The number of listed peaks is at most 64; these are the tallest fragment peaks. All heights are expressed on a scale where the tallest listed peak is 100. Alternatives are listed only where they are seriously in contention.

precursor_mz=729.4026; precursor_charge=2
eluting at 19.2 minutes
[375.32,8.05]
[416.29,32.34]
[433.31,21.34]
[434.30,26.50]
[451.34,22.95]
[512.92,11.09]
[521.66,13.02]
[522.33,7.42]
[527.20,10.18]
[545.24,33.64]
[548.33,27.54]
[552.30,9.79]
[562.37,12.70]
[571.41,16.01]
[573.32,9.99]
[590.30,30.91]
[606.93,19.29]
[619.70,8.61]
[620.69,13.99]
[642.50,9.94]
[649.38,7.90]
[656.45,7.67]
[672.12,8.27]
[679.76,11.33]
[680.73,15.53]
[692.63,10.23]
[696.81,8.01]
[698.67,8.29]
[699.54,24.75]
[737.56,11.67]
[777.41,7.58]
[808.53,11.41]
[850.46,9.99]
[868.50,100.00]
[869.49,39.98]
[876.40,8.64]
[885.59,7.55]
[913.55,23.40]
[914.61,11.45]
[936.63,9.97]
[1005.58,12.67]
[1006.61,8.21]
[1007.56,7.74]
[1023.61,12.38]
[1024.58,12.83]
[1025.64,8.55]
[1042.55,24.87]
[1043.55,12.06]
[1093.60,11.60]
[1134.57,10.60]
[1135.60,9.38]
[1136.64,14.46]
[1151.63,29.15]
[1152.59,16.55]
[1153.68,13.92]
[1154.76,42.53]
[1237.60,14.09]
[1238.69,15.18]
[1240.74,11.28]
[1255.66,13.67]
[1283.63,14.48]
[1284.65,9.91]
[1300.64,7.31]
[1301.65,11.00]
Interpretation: (+304.21)-ERPPEEVAAR [99%]
Elemental formula: C55[13C]7H104N19[15N]O20 | Theoretical neutral mass: 1456.7941 Da | Matched intensity: 43% | Residues the ladder does not order: P3-E5, V7-A9
Fragment ions: [(416.29, "y4+"), (434.30, "b1+"), (512.92, "y9++ or b6-H2O++"), (545.24, "y5+"), (562.37, "a2+"), (573.32, "b2-NH3+"), (590.30, "b2+"), (656.45, "y6-H2O+"), (850.46, "y8-H2O+"), (868.50, "y8+"), (869.49, "y8+ isotope"), (885.59, "a5+"), (913.55, "b5+"), (914.61, "b5+ isotope"), (1024.58, "y9+"), (1025.64, "y9+ isotope"), (1042.55, "b6+"), (1043.55, "b6+ isotope"), (1283.63, "b9+"), (1284.65, "b9+ isotope")]

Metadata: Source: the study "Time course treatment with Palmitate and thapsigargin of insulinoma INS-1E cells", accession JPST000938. Organism(s): Rattus rattus. Experimental condition: material: INS-1E insulinoma cells; strain: INS-1E. Enzymatic digestion was performed using trypsin. Instrument used: LTQ Orbitrap Velos. Fragmentation used: CID. Fragment masses are of low resolution, good to about 0.5 m/z.